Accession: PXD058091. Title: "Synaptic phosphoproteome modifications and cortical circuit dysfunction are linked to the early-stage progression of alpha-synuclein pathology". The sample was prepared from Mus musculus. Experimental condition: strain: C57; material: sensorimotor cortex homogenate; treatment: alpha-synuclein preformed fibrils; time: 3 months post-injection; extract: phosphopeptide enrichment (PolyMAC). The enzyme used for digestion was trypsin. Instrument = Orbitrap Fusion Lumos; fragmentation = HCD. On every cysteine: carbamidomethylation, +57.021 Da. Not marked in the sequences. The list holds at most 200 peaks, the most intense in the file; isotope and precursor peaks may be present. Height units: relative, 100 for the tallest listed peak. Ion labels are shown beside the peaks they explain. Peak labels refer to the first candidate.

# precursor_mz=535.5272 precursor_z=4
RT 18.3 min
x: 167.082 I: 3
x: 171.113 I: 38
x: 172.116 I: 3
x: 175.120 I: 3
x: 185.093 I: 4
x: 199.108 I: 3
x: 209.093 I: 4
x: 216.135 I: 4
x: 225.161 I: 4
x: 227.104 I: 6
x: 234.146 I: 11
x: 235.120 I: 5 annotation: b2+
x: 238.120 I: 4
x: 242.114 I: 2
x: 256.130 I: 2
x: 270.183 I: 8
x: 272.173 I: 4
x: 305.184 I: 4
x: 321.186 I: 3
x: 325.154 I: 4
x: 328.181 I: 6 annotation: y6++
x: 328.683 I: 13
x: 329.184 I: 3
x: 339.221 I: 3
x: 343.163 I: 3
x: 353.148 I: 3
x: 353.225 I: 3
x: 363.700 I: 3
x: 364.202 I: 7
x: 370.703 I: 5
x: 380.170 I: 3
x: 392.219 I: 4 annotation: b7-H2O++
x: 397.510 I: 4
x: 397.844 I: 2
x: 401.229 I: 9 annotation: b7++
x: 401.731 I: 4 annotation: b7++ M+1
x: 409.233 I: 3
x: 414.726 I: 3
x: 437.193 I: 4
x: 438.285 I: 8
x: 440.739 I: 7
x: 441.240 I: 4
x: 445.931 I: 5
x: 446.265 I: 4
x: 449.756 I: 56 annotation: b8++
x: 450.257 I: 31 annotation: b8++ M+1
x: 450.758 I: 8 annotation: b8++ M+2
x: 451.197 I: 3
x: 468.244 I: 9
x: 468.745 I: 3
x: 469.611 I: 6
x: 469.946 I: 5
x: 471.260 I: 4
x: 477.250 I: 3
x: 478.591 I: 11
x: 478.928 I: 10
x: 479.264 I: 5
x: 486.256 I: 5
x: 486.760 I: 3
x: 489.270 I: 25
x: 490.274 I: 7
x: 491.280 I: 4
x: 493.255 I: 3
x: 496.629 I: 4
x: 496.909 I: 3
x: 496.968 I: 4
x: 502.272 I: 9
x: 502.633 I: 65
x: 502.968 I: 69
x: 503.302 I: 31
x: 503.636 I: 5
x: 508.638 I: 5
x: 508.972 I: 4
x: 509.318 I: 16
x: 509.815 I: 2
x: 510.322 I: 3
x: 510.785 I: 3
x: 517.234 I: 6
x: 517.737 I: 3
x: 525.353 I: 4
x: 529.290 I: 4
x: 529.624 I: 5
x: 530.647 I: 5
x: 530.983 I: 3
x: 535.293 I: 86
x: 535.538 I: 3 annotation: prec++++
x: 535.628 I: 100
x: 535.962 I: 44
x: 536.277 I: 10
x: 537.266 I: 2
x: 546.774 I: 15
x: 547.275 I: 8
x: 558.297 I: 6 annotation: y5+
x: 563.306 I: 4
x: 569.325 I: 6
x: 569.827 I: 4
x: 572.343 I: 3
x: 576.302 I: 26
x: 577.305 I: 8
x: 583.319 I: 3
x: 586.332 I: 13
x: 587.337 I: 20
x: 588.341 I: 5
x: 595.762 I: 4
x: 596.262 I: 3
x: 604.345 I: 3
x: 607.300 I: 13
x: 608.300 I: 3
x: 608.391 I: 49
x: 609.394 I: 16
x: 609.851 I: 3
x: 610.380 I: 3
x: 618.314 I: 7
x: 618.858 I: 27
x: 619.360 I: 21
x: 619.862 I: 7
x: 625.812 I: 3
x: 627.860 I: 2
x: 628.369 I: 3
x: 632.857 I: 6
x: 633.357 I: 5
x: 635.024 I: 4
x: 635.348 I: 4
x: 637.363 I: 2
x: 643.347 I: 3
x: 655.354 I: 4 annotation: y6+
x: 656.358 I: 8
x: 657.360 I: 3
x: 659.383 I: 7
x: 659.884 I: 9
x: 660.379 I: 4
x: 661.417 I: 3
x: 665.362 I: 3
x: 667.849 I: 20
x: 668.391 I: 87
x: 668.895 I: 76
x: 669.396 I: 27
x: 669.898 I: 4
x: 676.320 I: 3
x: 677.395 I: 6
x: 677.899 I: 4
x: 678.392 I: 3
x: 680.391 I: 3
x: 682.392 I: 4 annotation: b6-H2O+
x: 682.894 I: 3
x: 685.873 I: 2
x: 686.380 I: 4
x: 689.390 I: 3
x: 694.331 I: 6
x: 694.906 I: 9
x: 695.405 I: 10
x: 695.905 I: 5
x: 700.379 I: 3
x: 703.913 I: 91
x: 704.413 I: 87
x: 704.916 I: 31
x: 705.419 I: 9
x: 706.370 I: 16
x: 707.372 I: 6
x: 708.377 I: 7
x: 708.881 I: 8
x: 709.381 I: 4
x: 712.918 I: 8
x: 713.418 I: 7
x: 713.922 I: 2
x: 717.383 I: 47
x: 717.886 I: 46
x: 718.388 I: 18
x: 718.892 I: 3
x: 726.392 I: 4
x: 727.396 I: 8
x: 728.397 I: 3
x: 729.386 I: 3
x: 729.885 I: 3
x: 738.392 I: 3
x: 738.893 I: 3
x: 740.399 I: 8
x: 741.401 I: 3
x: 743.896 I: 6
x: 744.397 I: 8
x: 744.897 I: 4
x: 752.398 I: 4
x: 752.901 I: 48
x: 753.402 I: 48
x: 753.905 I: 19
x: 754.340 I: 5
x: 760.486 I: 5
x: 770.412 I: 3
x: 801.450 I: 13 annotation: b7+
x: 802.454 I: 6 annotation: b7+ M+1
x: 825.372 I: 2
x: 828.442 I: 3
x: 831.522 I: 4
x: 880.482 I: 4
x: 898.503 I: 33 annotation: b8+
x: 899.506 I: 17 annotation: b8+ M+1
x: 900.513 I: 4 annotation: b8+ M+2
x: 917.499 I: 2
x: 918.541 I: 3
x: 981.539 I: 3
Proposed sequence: HPKHLSTPSSVSPEPQDPAK (0.90)
Modified residues: none; Molecular formula: C93H147N27O31; Explained intensity: 10%; Bond coverage: 5 of 19; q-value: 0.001; Protein match: Rho guanine nucleotide exchange factor 12 (Arhgef12, Q8R4H2); Protein's organism: Mus musculus